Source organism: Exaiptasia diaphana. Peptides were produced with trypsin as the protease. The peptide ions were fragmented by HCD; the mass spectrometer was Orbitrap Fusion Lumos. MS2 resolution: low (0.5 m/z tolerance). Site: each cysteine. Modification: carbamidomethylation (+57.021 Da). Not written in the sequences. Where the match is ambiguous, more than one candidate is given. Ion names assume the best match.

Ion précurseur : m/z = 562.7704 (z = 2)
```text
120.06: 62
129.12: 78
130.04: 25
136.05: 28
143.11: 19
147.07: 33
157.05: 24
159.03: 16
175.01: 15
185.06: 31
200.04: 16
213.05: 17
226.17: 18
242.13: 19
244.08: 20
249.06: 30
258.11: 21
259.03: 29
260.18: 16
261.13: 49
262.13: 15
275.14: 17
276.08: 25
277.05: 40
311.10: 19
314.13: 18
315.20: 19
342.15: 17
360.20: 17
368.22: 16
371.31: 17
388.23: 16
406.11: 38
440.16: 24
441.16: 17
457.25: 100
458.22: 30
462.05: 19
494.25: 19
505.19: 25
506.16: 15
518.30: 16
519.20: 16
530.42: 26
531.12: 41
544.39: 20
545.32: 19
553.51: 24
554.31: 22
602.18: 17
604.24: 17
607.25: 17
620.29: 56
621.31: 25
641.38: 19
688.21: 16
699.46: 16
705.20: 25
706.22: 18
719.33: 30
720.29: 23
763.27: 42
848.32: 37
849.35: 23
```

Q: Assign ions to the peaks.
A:
- 457.25: y4
- 129.12: y1-H2O
- 120.06: a1
- 620.29: y5
- 261.13: y2
- 277.05: b2
- 406.11: b3
- 848.32: y7
- 147.07: y1
- 249.06: a2
- 719.33: y6
- 458.22: y4 13C
- 259.03: b2-H2O
- 136.05: Imm-Y
- 505.19: b4
- 621.31: y5 13C
- 849.35: y7 13C
- 244.08: y2-NH3
- 360.20: y3
- 342.15: y3-H2O

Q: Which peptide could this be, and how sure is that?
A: M(+15.99)EEVYPVNK
Certainty: 99%